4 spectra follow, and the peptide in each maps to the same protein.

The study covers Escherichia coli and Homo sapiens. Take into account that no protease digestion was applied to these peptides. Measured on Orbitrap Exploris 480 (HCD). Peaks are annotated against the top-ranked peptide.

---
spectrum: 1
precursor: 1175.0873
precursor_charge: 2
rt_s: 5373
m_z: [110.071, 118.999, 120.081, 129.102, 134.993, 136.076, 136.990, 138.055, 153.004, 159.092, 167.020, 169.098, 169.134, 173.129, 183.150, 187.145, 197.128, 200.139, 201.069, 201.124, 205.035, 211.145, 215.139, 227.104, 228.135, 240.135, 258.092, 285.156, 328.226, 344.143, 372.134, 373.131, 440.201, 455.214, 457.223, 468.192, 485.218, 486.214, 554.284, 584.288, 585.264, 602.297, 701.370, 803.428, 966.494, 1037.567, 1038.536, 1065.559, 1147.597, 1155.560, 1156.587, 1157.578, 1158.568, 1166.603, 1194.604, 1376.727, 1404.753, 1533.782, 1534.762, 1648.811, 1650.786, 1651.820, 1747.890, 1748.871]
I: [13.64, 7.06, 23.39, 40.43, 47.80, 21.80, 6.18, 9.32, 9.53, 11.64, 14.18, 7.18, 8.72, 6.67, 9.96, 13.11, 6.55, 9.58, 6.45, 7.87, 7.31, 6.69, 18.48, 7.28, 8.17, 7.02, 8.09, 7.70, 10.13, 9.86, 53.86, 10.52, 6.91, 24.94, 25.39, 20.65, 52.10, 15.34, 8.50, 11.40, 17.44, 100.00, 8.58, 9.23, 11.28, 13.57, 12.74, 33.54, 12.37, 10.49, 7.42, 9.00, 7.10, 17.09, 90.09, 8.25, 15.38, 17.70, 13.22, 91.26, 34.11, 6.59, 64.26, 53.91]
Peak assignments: 136.076 imm. Y, 183.150 int(PI-CO), 187.145 a2, 197.128 b2-H2O, 200.139 int(NI-CO), 201.069 int(PC), 211.145 int(PI), 215.139 b2, 227.104 int(EP), 228.135 int(NI), 258.092 int(PCG), 285.156 int(GNI), 328.226 b3, 372.134 int(PCGN), 455.214 int(PIED), 485.218 int(PCGNI), 554.284 int(PIEDV), 585.264 y6-NH3, 602.297 y6, 701.370 y7, 803.428 b7, 966.494 b8, 1037.567 a9, 1065.559 b9, 1166.603 a10, 1194.604 b10, 1404.753 b12, 1533.782 b13, 1648.811 b14, 1747.890 b15
Candidates:
1. TILMMGRYVEPIEDVPCGNIV | 99%

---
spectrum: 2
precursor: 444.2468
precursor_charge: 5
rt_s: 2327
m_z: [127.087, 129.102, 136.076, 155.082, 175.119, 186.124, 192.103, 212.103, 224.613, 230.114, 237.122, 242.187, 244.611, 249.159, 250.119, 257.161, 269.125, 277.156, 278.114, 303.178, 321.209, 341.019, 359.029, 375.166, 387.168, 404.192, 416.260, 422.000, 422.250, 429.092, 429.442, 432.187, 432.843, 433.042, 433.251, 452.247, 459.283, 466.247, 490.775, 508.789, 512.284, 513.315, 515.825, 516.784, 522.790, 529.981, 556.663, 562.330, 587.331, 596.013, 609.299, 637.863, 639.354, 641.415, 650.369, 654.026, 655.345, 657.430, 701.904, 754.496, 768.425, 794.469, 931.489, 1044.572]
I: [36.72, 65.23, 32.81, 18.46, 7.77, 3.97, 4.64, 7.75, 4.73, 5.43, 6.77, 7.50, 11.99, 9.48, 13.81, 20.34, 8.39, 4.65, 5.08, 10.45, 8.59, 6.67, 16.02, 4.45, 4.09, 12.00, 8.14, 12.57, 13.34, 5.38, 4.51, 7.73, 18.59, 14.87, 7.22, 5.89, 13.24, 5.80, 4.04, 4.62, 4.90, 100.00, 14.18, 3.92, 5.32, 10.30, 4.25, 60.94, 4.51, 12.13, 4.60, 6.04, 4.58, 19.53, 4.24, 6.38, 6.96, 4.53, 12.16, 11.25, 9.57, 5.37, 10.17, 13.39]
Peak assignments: 127.087 a2, 136.076 imm. Y, 155.082 b2, 175.119 y1, 186.124 int(GK), 212.103 int(PN), 242.187 int(LK), 249.159 int(LY-CO), 250.119 int(NY-CO), 257.161 y4++, 269.125 b3, 277.156 int(LY), 278.114 int(NY), 303.178 y2, 321.209 y5++, 375.166 int(PNY), 404.192 a4, 416.260 y3, 432.187 b4, 432.843 y18^5, 433.042 y18^5 isotope, 459.283 y7++, 513.315 y4, 515.825 y8++, 529.981 y13+++, 562.330 y14+++, 596.013 y15+++, 637.863 y10++, 641.415 y5, 650.369 y16+++, 655.345 int(PGKKED), 701.904 y11++, 754.496 y6, 794.469 y13++
Candidates:
1. GPNYTPGKKEDLYLKPIQR | 99%

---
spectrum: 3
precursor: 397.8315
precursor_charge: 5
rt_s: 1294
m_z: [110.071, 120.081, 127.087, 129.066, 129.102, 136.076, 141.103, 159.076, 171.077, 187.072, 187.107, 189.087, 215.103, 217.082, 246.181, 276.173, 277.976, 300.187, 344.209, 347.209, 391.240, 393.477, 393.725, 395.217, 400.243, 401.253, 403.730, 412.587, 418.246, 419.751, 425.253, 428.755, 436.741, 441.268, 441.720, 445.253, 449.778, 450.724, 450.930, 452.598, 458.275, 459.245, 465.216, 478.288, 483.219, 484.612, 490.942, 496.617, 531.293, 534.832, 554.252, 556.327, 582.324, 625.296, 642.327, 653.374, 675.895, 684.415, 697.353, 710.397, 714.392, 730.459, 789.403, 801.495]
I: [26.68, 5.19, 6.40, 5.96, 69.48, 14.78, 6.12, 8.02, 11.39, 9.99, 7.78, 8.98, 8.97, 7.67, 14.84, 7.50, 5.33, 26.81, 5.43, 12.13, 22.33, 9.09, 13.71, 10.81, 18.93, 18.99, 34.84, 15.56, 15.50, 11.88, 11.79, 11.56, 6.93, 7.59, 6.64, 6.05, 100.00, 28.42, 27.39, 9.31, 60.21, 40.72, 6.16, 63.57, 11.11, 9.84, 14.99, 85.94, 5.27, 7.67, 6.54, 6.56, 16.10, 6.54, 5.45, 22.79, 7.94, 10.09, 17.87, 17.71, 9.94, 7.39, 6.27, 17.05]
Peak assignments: 120.081 imm. F, 246.181 y2, 276.173 b2, 300.187 y8+++, 347.209 b3, 395.217 b8++, 401.253 y7++, 418.246 b4, 441.268 y8-NH3++, 449.778 y8++, 459.245 b9++, 478.288 y9++, 534.832 y10++, 653.374 int(PAERAK), 714.392 b7-H2O, 730.459 y6, 801.495 y7
Candidates:
1. KFAAKGEGQLGPAERAKKV | 99%

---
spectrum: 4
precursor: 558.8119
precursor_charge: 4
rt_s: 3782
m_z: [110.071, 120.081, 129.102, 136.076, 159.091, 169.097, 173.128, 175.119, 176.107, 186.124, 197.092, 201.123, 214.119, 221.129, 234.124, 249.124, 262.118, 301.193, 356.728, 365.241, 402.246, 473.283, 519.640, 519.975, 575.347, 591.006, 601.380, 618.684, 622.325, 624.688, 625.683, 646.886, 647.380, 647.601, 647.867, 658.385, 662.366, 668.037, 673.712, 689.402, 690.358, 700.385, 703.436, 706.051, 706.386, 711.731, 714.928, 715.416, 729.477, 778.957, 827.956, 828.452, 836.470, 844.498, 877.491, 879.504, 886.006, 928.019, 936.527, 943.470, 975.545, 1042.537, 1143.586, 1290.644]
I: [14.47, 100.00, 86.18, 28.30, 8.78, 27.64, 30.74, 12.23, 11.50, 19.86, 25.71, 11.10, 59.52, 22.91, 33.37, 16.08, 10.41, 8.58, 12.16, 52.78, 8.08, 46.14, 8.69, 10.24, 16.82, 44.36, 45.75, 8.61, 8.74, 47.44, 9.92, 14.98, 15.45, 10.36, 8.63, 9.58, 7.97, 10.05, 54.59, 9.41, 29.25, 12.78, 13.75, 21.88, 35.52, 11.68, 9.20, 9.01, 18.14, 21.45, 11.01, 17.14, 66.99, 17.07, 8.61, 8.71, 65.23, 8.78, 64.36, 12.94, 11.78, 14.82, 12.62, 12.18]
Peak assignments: 120.081 imm. F, 173.128 int(TV-CO), 175.119 y1, 186.124 a2, 197.092 b2-NH3, 201.123 int(TV), 214.119 b2, 221.129 int(FT-CO), 234.124 int(NF-CO), 249.124 int(FT), 262.118 int(NF), 301.193 y5++, 356.728 y6-NH3++, 365.241 y6++, 402.246 y3, 473.283 y4, 519.640 y13+++, 519.975 y13+++ isotope, 591.006 y15+++, 601.380 y5, 624.688 y16+++, 658.385 y11++, 673.712 y17+++, 711.731 y18+++, 714.928 y12++, 729.477 y6, 778.957 y13++, 827.956 y14-NH3++, 828.452 y14-NH3++ isotope, 836.470 y14++, 844.498 y7, 877.491 y15-NH3++, 886.006 y15++, 928.019 y16-NH3++, 936.527 y16++, 975.545 y8
Candidates:
1. VNFTVDQIRAIMDKKANIR | 99%

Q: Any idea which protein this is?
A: Elongation factor 2 (EEF2, P13639, Homo sapiens).

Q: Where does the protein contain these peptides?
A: VNFTVDQIRAIMDKKANIR (2-20), KFAAKGEGQLGPAERAKKV (235-253), GPNYTPGKKEDLYLKPIQR (431-449), TILMMGRYVEPIEDVPCGNIV (450-470).

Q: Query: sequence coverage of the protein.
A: Residues covered: 78; residues in the protein: 858; coverage: 9%.